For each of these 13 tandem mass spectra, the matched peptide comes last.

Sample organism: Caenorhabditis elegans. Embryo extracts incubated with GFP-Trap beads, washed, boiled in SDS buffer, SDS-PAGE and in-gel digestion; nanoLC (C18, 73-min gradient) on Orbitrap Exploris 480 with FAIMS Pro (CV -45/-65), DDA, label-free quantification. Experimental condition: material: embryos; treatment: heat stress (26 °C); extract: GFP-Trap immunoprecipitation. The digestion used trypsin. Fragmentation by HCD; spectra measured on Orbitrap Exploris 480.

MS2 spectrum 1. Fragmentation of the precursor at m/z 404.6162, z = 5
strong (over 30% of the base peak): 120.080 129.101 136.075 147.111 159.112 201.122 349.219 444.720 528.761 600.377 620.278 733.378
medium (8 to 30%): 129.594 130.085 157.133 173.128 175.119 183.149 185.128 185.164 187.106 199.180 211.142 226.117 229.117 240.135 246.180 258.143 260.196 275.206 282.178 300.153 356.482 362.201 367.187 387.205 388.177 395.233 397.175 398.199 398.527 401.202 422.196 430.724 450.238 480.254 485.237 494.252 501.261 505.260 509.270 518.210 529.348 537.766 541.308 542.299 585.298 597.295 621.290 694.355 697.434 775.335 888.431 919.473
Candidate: LSGLGHAHDLVSVIDDDKK, probability 99%
Fragment annotation: 129.10 (y1-18), 129.59 (y2-17^2), 130.09 (y1-17), 147.11 (y1), 173.13 (a2), 187.11 (y3-17^2), 201.12 (b2), 240.14 (b3-18), 258.14 (b3), 275.21 (y2), 367.19 (y6^2), 387.21 (b8^2), 444.72 (b9^2), 501.26 (b10^2), 505.26 (y4), 585.30 (b12-18^2), 620.28 (y5), 733.38 (y6), 888.43 (b9), 919.47 (y8)

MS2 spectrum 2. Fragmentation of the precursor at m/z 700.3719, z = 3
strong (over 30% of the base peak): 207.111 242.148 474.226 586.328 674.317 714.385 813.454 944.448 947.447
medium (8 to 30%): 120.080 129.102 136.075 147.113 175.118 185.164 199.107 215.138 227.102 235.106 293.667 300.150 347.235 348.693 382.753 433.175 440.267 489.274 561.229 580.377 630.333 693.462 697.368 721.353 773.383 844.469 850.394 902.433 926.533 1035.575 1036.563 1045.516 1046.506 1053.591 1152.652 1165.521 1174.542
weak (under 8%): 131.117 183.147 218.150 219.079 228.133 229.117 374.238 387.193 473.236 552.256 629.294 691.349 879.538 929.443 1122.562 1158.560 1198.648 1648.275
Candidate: KGAPIIIADSSVPESDLAGMK, probability 90%
Fragment annotation: 120.08 (b3-18^2), 129.10 (y1-18), 147.11 (y1), 242.15 (int. LAG), 347.24 (b7^2), 374.24 (b8-17^2), 382.75 (b8^2), 440.27 (b9^2), 474.23 (y9^2), 580.38 (b6), 693.46 (b7), 721.35 (y7), 850.39 (y8), 929.44 (y9-18), 947.45 (y9), 1035.58 (b11-18), 1036.56 (b11-17), 1046.51 (y10), 1053.59 (b11), 1152.65 (b12)

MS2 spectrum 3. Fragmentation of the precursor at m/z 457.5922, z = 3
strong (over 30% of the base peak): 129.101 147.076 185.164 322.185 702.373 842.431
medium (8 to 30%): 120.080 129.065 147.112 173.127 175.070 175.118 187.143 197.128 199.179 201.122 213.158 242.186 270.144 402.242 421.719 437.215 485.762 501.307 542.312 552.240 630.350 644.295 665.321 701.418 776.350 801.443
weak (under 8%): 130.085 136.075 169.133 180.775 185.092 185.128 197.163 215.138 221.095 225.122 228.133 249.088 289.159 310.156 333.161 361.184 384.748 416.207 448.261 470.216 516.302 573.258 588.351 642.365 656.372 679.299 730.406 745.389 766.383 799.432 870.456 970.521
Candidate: SSILKPDEVLNR, probability 99%
Fragment annotation: 147.08 (a2), 175.07 (b2), 175.12 (y1), 270.14 (b3-18), 289.16 (y2), 402.24 (y3), 421.72 (y7^2), 485.76 (y8^2), 501.31 (y4), 542.31 (y9^2), 630.35 (y5), 642.37 (y11^2), 745.39 (y6), 842.43 (y7), 870.46 (b8), 970.52 (y8)

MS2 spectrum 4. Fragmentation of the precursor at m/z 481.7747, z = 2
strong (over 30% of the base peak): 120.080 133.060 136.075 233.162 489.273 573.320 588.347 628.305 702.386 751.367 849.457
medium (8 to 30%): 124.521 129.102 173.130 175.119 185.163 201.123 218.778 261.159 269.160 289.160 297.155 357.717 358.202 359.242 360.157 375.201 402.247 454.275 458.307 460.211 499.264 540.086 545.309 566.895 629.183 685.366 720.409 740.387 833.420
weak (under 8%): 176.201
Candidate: IFNVSINR, probability 99%
Fragment annotation: 120.08 (imm. F), 173.13 (int. SI-28), 175.12 (y1), 201.12 (int. SI), 233.16 (a2), 261.16 (b2), 289.16 (y2), 375.20 (b3), 402.25 (y3), 489.27 (y4), 588.35 (y5), 685.37 (y6-17), 702.39 (y6), 849.46 (y7)

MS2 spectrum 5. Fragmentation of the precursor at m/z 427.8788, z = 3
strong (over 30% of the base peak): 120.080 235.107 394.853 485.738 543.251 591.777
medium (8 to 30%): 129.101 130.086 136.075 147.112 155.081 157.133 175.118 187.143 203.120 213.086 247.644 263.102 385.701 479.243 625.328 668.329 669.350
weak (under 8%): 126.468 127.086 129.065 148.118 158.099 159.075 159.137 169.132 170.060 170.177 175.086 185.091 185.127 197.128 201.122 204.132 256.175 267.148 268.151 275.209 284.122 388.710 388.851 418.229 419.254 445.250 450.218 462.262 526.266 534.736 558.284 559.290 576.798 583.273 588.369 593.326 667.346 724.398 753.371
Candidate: VPDAEFEYRR, probability 99%
Fragment annotation: 120.08 (imm. F), 136.08 (imm. Y), 169.13 (a2), 175.12 (y1), 185.09 (int. PD-28), 197.13 (b2), 213.09 (int. PD), 247.64 (y3^2), 284.12 (int. PDA), 385.70 (y5^2), 394.85 (y9^3), 450.22 (y6^2), 485.74 (y7^2), 534.74 (y8-17^2), 543.25 (y8^2), 591.78 (y9^2), 753.37 (y5-17)

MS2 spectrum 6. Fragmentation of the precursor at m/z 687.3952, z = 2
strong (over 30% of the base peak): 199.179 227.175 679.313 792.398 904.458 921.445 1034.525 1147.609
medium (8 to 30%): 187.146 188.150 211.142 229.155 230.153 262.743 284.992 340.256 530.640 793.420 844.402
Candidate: ILILELGSC[Carbamidomethyl]SIR, probability 90%
Fragment annotation: 199.18 (a2), 227.18 (b2), 340.26 (b3), 679.31 (y6), 792.40 (y7), 921.45 (y8), 1034.53 (y9), 1147.61 (y10)

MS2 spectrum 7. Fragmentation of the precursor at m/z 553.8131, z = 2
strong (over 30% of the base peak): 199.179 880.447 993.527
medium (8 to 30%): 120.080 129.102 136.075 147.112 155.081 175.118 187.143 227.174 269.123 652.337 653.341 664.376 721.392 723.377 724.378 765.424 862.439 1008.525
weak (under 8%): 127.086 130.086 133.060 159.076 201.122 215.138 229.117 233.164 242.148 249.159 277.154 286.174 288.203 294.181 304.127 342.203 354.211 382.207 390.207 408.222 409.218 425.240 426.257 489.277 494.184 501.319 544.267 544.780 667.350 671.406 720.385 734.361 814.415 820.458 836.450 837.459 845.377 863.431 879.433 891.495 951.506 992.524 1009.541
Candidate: ILDTYNVLR, probability 99%
Fragment annotation: 136.08 (imm. Y), 175.12 (y1), 199.18 (a2), 201.12 (int. LD-28), 227.17 (b2), 229.12 (int. LD), 288.20 (y2), 342.20 (b3), 425.24 (b4-18), 494.18 (int. DTYN), 501.32 (y4), 664.38 (y5), 765.42 (y6), 862.44 (y7-18), 863.43 (y7-17), 880.45 (y7), 993.53 (y8)

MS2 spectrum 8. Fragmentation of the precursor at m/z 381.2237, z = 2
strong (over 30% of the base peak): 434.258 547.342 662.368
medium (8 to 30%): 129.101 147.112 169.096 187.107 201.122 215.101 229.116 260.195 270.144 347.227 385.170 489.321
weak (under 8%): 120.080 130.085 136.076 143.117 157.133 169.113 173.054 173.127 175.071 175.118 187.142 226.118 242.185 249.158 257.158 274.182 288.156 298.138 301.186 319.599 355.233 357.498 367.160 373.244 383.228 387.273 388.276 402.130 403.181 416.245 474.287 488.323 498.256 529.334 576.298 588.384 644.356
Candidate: VDISSIK, probability 99%
Fragment annotation: 129.10 (y1-18), 130.09 (y1-17), 147.11 (y1), 173.13 (int. IS-28), 175.07 (int. SS), 187.11 (a2), 201.12 (int. IS), 215.10 (b2), 229.12 (int. DI), 242.19 (y2-18), 260.20 (y2), 270.14 (int. ISS-18), 288.16 (int. ISS), 347.23 (y3), 403.18 (int. DISS), 416.25 (y4-18), 434.26 (y4), 529.33 (y5-18), 547.34 (y5), 644.36 (y6-18), 662.37 (y6)

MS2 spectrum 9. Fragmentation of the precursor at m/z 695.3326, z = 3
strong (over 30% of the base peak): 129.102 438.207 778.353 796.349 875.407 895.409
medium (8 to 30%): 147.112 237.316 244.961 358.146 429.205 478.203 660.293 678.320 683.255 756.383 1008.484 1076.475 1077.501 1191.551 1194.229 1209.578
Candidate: IDDDHSLVISNPTQDDTAK, probability 90%
Fragment annotation: 129.10 (y1-18), 147.11 (y1), 429.21 (y8-18^2), 438.21 (y8^2), 683.26 (b6), 778.35 (y7), 796.35 (b7), 875.41 (y8), 895.41 (b8), 1008.48 (b9), 1076.48 (y10), 1077.50 (b10-18), 1191.55 (b11-18), 1209.58 (b11)

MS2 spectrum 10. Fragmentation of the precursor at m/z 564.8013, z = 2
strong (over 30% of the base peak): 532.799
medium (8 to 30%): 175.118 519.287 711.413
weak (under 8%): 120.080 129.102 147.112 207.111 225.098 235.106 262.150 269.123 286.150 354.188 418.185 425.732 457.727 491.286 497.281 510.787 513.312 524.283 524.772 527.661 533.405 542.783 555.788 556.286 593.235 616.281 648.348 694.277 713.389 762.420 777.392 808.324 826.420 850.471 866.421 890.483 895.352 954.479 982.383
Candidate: M[Oxidation]NRPTPIQR, probability 99%
Fragment annotation: 175.12 (y1), 286.15 (y2-17), 354.19 (b3-64), 418.19 (b3), 513.31 (y4), 532.80 (prec-64^2), 555.79 (prec-18^2), 556.29 (prec-17^2), 616.28 (b5), 711.41 (y6), 762.42 (b7-64), 826.42 (b7), 890.48 (b8-64), 954.48 (b8)

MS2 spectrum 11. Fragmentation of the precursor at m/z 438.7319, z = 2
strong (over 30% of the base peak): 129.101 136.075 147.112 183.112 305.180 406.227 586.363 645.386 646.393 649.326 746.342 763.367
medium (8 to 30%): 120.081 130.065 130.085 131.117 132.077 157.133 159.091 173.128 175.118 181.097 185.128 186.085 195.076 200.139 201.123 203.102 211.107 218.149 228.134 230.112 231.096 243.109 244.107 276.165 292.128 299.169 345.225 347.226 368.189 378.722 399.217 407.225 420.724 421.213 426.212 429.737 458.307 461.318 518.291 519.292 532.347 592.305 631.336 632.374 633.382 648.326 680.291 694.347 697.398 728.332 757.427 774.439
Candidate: LNGWTSAK, probability 99%
Fragment annotation: 129.10 (y1-18), 130.09 (y1-17), 147.11 (y1), 159.09 (imm. W), 200.14 (a2), 201.12 (y2-17), 211.11 (b2-17), 218.15 (y2), 228.13 (b2), 305.18 (y3), 406.23 (y4), 592.31 (y5), 649.33 (y6), 746.34 (y7-17), 763.37 (y7)

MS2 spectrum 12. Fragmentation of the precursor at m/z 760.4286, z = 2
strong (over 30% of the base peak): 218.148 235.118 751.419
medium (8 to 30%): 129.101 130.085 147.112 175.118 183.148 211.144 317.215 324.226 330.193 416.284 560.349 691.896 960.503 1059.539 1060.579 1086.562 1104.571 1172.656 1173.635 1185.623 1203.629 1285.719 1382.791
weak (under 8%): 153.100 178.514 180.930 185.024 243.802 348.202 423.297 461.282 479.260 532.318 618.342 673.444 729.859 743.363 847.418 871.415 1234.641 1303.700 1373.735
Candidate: HPILVLNDSDVVAK, probability 99%
Fragment annotation: 129.10 (y1-18), 130.09 (y1-17), 147.11 (y1), 183.15 (int. PI-28), 211.14 (int. PI), 218.15 (y2), 235.12 (b2), 317.22 (y3), 324.23 (int. PIL), 330.19 (b3-18), 348.20 (b3), 416.28 (y4), 423.30 (int. PILV), 461.28 (b4), 560.35 (b5), 618.34 (y6), 673.44 (b6), 691.90 (y13^2), 751.42 (prec-18^2), 847.42 (y8), 960.50 (y9), 1086.56 (b10-18), 1104.57 (b10), 1172.66 (y11), 1185.62 (b11-18), 1203.63 (b11), 1285.72 (y12), 1373.74 (b13), 1382.79 (y13)

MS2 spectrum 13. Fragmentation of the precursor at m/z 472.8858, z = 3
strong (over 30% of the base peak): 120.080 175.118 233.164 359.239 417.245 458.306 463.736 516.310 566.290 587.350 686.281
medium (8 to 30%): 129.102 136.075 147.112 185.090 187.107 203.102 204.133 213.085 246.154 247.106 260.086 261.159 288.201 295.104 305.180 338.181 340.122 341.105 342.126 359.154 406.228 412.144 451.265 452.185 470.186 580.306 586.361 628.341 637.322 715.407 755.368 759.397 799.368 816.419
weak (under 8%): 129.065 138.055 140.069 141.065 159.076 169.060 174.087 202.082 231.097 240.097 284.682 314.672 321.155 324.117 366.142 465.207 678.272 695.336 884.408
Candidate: NSAM[Oxidation]LEGEHLDGK, probability 90%
Fragment annotation: 129.10 (y1-18), 147.11 (y1), 174.09 (a2), 187.11 (y2-17), 202.08 (b2), 204.13 (y2), 755.37 (y7), 884.41 (y8)